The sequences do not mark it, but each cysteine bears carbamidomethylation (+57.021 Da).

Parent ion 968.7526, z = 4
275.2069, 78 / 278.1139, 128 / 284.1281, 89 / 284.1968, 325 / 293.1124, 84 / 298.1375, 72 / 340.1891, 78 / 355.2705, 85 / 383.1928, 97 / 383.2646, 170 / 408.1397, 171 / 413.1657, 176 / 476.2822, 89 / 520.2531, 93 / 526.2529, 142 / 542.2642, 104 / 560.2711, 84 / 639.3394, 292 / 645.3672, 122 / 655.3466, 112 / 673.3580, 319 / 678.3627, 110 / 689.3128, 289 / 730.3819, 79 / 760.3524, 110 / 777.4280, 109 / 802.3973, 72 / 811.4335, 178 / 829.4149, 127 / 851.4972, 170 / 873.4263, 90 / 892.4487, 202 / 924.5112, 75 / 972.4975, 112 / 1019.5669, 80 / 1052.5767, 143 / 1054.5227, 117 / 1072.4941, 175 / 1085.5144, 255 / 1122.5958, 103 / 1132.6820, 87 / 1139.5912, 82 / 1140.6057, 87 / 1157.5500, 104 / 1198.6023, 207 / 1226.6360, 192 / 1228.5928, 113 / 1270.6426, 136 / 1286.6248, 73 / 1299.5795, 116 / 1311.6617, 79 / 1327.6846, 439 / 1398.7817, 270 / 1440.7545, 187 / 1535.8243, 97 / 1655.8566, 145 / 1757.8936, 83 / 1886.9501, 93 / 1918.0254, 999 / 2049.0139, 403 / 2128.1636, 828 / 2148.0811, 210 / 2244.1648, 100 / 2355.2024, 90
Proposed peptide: no reliable match
Observed mass: 3870.981 Da

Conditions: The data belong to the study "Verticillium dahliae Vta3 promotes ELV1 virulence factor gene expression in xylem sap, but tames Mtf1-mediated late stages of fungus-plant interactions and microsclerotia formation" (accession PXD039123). The sample comes from Verticillium dahliae JR2. Conditions of this sample: strain: JR2; material: mycelium; medium: potato dextrose medium; time: 5 days growth; extract: GFP-Trap pull-down eluate. The enzyme used for digestion was trypsin. The spectra were recorded on Q Exactive HF. Multiply charged fragments may be listed at their singly charged m/z, since the data were charge-deconvoluted.